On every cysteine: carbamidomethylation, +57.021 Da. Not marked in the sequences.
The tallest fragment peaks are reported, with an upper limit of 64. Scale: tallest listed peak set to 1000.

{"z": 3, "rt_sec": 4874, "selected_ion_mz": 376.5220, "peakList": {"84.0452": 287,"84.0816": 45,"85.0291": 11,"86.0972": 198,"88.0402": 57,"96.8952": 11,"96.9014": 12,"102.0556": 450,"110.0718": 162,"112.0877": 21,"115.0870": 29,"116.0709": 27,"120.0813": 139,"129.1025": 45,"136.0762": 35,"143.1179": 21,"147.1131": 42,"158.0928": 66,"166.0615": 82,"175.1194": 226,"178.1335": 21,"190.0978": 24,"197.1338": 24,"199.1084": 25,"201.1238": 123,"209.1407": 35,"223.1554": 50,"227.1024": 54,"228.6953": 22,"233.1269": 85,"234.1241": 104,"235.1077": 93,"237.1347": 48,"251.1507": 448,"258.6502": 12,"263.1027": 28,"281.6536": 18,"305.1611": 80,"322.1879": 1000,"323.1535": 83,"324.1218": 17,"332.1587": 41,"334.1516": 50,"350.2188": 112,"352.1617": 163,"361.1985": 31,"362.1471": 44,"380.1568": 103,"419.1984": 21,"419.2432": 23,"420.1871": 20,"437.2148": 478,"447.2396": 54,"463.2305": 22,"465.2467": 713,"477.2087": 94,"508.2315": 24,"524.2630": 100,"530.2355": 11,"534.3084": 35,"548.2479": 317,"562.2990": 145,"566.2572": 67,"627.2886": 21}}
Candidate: LHVDPEN(deam)FR
Posterior probability: 0.99
Modified residues: deamidation on N7
Monoisotopic mass: 1126.5407 Da
Precursor error: +3.1 ppm
Peaks accounted for: imm(E-H2O) (84.05) | imm(L/I) (86.10) | imm(D) (88.04) | imm(E) (102.06) | imm(H) (110.07) | imm(R-NH3) (112.09) | imm(F) (120.08) | y1-NH3 (158.09) | y1 (175.12) | int(PE-CO) (199.11) | int(HV-CO) (209.14) | a2 (223.16) | int(PE) (227.10) | b4(2+) (233.13) | int(N(deam)F-CO) (235.11) | int(HV) (237.13) | b2 (251.15) | int(N(deam)F) (263.10) | b5(2+) (281.65) | y2-NH3 (305.16) | y2 (322.19) | y5-H2O(2+) (323.15) | y5(2+) (332.16) | b3 (350.22) | int(HVD) (352.16) | y3-NH3 (420.19) | y3 (437.21) | b4-H2O (447.24) | b4 (465.25) | a5 (534.31) | y4-H2O (548.25) | b5 (562.30) | y4 (566.26)

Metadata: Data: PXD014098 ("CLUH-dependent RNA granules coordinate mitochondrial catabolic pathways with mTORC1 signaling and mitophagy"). Origin (species): Mus musculus. Sample details: material: primary hepatocytes; genotype: liver-specific Cluh knockout. Proteins were subjected to digestion with trypsin. How were the spectra acquired? On Q Exactive, using HCD.